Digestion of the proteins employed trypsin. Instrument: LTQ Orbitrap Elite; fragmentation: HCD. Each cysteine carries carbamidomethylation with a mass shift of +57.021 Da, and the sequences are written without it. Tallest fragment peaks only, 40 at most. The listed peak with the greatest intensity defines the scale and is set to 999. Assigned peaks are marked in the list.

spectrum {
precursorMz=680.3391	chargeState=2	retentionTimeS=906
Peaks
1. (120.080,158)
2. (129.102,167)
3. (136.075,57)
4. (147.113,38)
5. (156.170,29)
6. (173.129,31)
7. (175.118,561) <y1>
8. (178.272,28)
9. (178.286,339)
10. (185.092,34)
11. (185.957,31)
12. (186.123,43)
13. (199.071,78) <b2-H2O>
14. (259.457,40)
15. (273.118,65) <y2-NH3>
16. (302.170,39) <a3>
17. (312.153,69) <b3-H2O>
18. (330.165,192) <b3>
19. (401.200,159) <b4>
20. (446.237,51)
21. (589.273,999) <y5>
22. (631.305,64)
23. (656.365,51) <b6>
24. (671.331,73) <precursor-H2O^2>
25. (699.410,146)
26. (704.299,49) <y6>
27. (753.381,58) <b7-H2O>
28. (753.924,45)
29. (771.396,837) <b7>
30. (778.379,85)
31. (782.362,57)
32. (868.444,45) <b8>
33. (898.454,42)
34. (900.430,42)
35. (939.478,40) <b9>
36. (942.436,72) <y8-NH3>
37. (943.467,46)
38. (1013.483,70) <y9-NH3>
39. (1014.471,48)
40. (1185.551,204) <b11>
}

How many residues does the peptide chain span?
Length: 12 residues.

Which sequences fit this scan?
(ac)-SSLAVRDPAMDR (prob. 0.99)

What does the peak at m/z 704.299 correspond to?
The ion observed at m/z 704.299 is y6. It represents the last 6 residues (DPAMDR), charge 1+.